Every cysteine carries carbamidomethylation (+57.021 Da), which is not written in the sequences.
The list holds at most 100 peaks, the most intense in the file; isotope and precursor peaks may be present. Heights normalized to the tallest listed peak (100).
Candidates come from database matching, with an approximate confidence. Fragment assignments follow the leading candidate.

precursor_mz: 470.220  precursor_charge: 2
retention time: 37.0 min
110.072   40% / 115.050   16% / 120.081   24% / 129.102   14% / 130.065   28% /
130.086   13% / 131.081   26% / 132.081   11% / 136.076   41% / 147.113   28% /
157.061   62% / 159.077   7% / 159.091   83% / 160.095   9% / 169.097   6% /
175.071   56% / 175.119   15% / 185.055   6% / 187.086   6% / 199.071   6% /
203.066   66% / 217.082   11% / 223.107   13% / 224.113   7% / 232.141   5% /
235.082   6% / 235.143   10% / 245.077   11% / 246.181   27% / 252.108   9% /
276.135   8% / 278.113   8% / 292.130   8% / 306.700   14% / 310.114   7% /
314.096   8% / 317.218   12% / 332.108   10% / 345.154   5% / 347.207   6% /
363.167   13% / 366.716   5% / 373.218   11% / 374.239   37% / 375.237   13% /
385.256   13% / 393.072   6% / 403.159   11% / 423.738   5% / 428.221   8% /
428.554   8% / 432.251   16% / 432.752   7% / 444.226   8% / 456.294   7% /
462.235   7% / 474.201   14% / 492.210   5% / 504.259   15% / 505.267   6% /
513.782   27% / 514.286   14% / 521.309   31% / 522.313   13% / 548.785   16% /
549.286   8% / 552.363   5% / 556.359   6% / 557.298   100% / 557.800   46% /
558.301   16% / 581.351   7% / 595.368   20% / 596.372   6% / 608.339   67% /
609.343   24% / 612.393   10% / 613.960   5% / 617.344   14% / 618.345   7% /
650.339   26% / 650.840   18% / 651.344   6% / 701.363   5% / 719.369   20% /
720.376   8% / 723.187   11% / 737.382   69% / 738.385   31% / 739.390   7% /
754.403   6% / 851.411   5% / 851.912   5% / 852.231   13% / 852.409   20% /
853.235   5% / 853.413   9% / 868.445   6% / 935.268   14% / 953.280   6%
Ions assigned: y1 147.11, y2 246.18, y3 317.22, y4 374.24, y5 521.31, y6 608.34, y7 737.38, y8 852.41, b2 203.07, b3 332.11, y1-H2O 129.10, y1-NH3 130.09, y7-H2O 719.37, b2-H2O 185.06, b3-H2O 314.10, a2 175.07, internal FGA 276.14, internal SFG 292.13, internal SFGA 363.17, Imm-F 120.08, y5 13C 522.31, y6 13C 609.34, y7-H2O 13C 720.38, y7 13C 738.39, y7 13C2 739.39, y8 13C 853.41
Sequences that fit:
1) SDESFGAVK, 90%
Chemical formula: C40H62N10O16; Explained intensity: 37%; Bond coverage: 8 of 8; Protein: NAD kinase (NADK, O95544); Position in protein: 150-158

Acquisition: Sample from Homo sapiens. MS/MS fragmentation: HCD.